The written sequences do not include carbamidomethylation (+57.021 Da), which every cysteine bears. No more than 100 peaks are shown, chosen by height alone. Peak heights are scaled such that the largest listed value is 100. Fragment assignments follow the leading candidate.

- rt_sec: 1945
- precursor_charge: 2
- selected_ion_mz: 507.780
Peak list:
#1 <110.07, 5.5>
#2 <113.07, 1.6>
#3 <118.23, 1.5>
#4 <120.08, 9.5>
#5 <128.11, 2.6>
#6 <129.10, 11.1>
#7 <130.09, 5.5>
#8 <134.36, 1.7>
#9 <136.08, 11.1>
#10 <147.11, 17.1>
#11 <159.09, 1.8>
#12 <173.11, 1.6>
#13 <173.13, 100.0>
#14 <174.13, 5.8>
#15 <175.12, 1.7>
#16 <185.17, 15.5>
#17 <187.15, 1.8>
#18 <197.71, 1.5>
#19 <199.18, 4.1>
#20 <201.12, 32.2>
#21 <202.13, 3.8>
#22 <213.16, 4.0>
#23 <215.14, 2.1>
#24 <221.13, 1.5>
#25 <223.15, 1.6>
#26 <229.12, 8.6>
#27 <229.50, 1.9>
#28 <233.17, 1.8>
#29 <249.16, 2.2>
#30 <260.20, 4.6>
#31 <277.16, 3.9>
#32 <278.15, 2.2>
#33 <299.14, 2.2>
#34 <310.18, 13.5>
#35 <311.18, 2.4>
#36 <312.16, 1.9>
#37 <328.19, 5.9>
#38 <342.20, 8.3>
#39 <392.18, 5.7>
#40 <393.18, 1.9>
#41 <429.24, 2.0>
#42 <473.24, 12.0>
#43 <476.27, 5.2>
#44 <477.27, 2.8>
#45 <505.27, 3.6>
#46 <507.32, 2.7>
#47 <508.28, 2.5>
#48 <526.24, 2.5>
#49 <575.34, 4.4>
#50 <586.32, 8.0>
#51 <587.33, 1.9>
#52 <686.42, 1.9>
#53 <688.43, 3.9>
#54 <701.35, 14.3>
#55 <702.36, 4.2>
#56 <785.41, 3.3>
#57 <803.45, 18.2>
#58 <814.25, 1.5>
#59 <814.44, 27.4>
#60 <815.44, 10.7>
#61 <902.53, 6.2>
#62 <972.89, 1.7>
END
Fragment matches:
ion	m/z
y(1) +K	147.11
y(2) +Y	310.18
y(3) +Y	473.24
y(4) +I	586.32
y(5) +D	701.35
y(6) +L	814.44
b(2) +SL	201.12
b(4) +LD	429.24
y(1)-H2O	129.10
y(1)-NH3	130.09
a(2)	173.13
internal LD	229.12
internal IY-CO	249.16
internal IY	277.16
internal LLD	342.20
internal DIY	392.18
internal LDIY	505.27
imm Y	136.08
a(2) isotope	174.13
b(2) isotope	202.13
y(2) isotope	311.18
internal DIY isotope	393.18
y(4) isotope	587.33
y(5) isotope	702.36
y(6) isotope	815.44
Peptide: SLLDIYYK (99%)
Mods: none
Chemical formula: C49H75N9O14
Explained intensity: 70%
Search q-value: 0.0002
Observed mass: 1013.545 Da
Residues whose order the peaks leave open: S1-L2
Probably co-isolated: IVDLVSELK/2 at m/z 508.31, with b(2) 213.16, y(2) 260.20, b(3) 328.19, y(4) 476.27, y(5) 575.34, y(7) 803.45, y(8) 902.53

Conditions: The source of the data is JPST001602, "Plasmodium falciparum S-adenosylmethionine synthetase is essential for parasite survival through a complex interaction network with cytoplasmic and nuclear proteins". Sample conditions: organism: Plasmodium falciparum; strain: NF54; extract: streptavidin pull-down of biotinylated proteins; method: nanoLC-MS/MS Orbitrap Exploris 480 DDA positive mode. Proteins were proteolysed with trypsin. MS/MS fragmentation: HCD.